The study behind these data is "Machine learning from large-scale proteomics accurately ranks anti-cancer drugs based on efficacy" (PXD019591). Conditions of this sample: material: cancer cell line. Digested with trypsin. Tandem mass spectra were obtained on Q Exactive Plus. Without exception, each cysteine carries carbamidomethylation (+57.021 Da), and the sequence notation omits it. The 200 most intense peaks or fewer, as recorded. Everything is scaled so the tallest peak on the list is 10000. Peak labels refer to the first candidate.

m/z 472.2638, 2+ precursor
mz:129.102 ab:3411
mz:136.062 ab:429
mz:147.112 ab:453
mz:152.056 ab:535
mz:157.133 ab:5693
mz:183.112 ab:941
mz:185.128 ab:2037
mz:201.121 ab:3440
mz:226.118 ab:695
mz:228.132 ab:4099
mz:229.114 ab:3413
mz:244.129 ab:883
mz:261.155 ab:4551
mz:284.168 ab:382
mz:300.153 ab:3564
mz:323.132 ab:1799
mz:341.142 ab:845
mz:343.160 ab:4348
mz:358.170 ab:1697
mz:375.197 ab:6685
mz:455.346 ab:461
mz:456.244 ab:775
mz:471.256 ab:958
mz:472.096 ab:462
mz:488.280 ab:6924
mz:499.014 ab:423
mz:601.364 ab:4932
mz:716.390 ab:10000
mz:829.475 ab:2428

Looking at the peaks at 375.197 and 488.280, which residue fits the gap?
Gap: 113.083 | Match: leucine or isoleucine (L/I) | Residue mass: 113.084

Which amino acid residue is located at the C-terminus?
Lysine, i.e. K.

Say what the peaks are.
147.112 → y1 +K
261.155 → y2 +N
375.197 → y3 +N
488.280 → y4 +L
601.364 → y5 +L
716.390 → y6 +D
829.475 → y7 +L
228.132 → b2 +[+43.0058]-AL
343.160 → b3 +D
456.244 → b4 +L
129.102 → y1-H2O
244.129 → y2-NH3
358.170 → y3-NH3

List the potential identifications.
{"[+43.0058]-ALDLLNNK": "90%"}

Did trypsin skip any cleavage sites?
No, none.